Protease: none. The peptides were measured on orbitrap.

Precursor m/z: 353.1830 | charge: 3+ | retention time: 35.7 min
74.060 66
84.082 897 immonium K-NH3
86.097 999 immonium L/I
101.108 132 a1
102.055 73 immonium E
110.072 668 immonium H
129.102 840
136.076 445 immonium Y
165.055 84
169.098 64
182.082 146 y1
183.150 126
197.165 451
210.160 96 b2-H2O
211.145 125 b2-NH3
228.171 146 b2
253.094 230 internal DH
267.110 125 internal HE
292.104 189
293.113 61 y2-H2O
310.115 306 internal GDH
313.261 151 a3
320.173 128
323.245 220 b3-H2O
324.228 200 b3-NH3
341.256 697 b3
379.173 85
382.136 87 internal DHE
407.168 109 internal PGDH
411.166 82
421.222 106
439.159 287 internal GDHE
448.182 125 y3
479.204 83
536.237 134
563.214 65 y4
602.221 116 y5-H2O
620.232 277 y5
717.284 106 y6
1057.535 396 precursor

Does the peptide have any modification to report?
No, none to report.

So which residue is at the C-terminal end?
It is tyrosine (Y).

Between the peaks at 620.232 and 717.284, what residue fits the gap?
Gap 97.052: proline (P), residue mass 97.053.

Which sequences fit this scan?
KVLPGDHEY (confidence 0.99)

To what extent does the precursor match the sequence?
The calculated value is m/z 353.1819, and the resulting error is +3.0 ppm.

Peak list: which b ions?
b2 and b3.

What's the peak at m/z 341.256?
That peak, m/z 341.256, is b3: the first 3 residues (KVL), charge 1+.